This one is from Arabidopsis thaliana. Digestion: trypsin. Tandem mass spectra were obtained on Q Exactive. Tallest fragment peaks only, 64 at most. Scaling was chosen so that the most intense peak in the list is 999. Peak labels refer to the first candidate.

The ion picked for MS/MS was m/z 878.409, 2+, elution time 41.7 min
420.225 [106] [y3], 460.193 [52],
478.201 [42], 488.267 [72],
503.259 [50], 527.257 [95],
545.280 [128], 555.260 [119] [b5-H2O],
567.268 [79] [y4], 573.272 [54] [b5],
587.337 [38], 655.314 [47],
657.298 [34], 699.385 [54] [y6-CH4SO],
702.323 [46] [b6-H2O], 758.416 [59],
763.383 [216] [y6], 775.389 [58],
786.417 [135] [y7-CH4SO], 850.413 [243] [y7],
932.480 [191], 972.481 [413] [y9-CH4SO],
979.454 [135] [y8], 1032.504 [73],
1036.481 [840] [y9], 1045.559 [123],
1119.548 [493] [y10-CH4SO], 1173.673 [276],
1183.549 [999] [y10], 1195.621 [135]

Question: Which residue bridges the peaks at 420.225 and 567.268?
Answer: The gap comes to 147.043. The residue that fits is methionine (M) with oxidation, residue mass 147.035.

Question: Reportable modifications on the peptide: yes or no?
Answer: Yes. To be listed: oxidation on M12.

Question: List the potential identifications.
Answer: ELSGWFGESPVM(+15.99)SWK, near certain

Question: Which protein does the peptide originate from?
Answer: FAD/NAD(P)-binding oxidoreductase family protein (F11F8_15, Q9SF45), residues 399 to 413.